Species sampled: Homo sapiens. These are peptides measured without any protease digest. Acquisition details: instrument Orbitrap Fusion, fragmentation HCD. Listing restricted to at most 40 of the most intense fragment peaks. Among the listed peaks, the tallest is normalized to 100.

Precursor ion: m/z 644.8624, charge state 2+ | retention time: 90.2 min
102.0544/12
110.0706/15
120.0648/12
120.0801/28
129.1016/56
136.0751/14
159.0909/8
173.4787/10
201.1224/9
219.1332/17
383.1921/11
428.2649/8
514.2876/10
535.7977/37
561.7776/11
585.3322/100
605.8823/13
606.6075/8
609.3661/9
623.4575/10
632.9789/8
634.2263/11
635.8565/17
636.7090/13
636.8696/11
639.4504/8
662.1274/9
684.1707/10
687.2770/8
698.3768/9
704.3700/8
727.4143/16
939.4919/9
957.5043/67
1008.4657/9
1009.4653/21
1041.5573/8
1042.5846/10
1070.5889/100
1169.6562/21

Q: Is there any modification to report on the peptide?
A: Modifications to report: none.

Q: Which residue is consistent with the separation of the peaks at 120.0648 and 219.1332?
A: The two peaks differ by 99.0684; this matches valine (V), residue mass 99.0684.

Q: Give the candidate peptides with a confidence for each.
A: KLWEGLTELVT, 99%

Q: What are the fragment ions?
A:
102.0544	y1-H2O
120.0648	y1
159.0909	imm. W
201.1224	y2-H2O
219.1332	y2
428.2649	b3
535.7977	b9++
585.3322	b10++
635.8565	prec-H2O++
727.4143	b6
939.4919	b8-H2O
957.5043	b8
1070.5889	b9
1169.6562	b10

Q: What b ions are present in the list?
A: b3, b6, b8, b9 and b10.

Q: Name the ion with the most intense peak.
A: The ion observed at m/z 1070.5889 is b9. It represents the first 9 residues (KLWEGLTEL), charge 1+.